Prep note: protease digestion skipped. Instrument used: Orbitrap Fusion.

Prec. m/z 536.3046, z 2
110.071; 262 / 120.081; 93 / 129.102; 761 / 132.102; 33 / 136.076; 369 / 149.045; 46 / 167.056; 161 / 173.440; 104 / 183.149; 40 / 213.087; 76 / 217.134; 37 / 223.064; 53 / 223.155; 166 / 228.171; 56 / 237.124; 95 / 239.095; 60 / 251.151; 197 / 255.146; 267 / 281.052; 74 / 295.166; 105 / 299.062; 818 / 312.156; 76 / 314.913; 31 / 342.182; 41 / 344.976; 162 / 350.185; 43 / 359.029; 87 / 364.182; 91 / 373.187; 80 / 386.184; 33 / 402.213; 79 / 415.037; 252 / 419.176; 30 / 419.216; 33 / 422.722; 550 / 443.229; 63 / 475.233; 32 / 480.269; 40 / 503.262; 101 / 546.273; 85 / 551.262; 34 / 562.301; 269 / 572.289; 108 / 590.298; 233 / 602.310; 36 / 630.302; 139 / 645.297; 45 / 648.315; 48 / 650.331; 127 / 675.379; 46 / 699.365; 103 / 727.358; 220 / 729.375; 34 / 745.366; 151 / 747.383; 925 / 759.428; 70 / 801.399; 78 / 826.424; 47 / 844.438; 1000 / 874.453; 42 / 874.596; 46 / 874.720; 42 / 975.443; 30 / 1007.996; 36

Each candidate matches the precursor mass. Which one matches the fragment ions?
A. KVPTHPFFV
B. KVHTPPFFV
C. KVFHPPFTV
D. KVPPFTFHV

The peptide is KVPPFTFHV (D). Matched b and y ions by option: 4 for A, 3 for B, 3 for C and 8 for D.

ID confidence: 99%
Peaks accounted for: 110.071 is imm H | 120.081 is imm F | 228.171 is b2 | 255.146 is y2 | 342.182 is PPF internal | 386.184 is TFH internal | 402.213 is y3 | 422.722 is y7(2+) | 443.229 is PPFT internal | 503.262 is y4 | 590.298 is PPFTF internal | 630.302 is PFTFH internal | 650.331 is y5 | 727.358 is PPFTFH internal | 729.375 is y6-H2O | 747.383 is y6 | 826.424 is y7-H2O | 844.438 is y7